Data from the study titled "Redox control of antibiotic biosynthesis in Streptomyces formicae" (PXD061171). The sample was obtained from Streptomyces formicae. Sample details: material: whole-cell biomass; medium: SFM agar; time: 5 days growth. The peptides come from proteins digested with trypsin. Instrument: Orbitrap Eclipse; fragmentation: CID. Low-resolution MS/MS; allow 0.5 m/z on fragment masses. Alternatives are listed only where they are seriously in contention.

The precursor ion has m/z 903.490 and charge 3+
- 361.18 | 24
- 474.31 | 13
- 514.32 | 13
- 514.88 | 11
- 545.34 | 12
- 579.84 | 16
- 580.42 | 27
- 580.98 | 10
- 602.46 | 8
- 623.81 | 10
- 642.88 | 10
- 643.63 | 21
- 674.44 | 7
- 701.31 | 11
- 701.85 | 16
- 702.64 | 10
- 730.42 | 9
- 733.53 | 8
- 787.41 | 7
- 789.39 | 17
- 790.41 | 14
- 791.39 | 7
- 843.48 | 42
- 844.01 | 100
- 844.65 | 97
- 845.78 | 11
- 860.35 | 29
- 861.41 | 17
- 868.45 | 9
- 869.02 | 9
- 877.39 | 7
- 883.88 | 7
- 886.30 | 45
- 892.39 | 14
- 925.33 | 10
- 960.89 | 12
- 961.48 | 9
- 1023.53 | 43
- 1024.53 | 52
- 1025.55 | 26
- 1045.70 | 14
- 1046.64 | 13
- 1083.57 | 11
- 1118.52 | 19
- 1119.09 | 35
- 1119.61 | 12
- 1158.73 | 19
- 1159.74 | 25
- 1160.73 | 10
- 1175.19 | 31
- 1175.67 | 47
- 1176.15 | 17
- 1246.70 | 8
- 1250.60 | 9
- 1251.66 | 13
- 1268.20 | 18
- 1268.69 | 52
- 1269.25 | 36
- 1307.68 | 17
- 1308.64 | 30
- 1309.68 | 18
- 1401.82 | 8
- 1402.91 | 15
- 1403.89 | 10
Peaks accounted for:
- 361.18: y2
- 474.31: y3
- 545.34: y4
- 602.46: b3
- 674.44: y5
- 701.31: b11^2
- 730.42: b12^2
- 787.41: b13^2
- 789.39: y6
- 843.48: b14^2
- 860.35: y7
- 861.41: y7 isotope
- 925.33: b15^2
- 960.89: b16^2
- 1023.53: y8
- 1045.70: b7
- 1118.52: y9-H2O or b19^2
- 1158.73: b8
- 1250.60: y10
- 1307.68: y11
- 1401.82: b11
Best candidate: [+304.2071]-ALLDQSLISGVGNIYADEALWR
Estimated probability: 99%
Mods: a TMTpro tag on the N-terminus; Formula: C116[13C]7H195N29[15N]2O37; Backbone bonds with an ion: 13 of 21; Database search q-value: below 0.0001; Protein's organism: Streptomyces formicae; Observed mass: 2707.448 Da; Residues the ladder does not order: A1-L3, D4-L7, S9-V11, W21-R22